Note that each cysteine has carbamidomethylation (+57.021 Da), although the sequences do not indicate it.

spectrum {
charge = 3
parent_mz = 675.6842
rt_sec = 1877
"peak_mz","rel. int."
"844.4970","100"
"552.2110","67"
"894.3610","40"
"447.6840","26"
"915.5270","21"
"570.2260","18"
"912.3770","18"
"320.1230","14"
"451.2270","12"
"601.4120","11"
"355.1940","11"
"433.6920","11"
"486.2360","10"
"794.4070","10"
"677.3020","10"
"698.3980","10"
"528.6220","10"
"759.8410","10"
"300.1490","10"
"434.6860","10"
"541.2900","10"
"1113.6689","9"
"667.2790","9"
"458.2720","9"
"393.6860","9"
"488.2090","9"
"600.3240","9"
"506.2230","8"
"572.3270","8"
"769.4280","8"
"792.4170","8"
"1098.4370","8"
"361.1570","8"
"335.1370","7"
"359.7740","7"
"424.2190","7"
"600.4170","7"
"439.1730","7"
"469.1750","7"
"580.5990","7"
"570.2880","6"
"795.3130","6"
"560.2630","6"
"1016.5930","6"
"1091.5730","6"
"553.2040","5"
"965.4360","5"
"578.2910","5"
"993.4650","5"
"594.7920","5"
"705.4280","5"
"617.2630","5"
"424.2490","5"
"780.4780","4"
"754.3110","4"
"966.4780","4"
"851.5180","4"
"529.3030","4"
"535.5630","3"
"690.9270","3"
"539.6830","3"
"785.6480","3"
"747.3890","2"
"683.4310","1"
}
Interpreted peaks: 600.4170 y_6 | 844.4970 y_8 +PM[Oxidation] | 915.5270 y_9 +A | 458.2720 y_9++ | 1113.6689 y_11 +VV | 320.1230 b_3 +M[Oxidation]AT | 570.2260 b_5 +SY | 667.2790 b_6 +P | 754.3110 b_7 +S | 912.3770 b_9 +GT | 506.2230 b_5-CH4SO | 552.2110 b_5-H2O | 894.3610 b_9-H2O | 486.2360 PM[Oxidation]AGL internal
Proposed peptides:
- M[Oxidation]ATSYPSGTVVAPM[Oxidation]AGLLVK | 90%
Calculated monoisotopic mass: 2024.0322 Da
Precursor error: -0.7 ppm
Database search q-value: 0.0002

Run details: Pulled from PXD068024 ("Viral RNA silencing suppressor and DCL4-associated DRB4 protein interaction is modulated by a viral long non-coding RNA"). The sample was sourced from Nicotiana benthamiana. The sample: material: leaf; treatment: TurboID-EYFP-p14 (bait); extract: streptavidin enrichment of biotinylated proteins; dose: 200 µM biotin; time: 40 h post-infiltration plus 6 h biotin; method: timsTOF Pro 2, DDA. Protease for the digest: trypsin.